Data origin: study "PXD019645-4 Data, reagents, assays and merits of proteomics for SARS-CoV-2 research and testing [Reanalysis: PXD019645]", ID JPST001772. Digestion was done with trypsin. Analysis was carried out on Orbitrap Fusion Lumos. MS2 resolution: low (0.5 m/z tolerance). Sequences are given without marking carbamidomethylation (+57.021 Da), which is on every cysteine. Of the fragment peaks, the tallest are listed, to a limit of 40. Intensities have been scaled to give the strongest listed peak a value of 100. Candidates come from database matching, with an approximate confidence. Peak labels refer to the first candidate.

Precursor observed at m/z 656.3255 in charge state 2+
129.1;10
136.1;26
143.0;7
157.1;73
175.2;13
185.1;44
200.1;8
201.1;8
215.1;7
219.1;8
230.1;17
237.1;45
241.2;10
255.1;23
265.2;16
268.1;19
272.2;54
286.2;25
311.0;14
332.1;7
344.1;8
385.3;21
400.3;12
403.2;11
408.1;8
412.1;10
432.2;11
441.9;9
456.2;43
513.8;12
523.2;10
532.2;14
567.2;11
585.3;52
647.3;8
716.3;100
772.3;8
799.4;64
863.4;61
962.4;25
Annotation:
  175.2 y1
  272.2 y2
  385.3 y3
  456.2 y4
  585.3 y5
  716.3 y6
  863.4 y7
  513.8 y8(2+)
  185.1 b2
  286.2 b3
  255.1 y2-17
  268.1 b3-18
  157.1 a2 or y1-18
  432.2 y7(2+) or b4-17
  647.3 prec-18(2+)
  136.1 imm(Y)
Call: ALTYM(+15.99)MEALPR (98%)
Elemental formula: C57H94N14O17S2
Error: +0.1 ppm
Matched intensity: 63%
Cleavages seen: 9 of 10
Measured neutral mass: 1310.636 Da
Residues the ladder does not order: A1-L2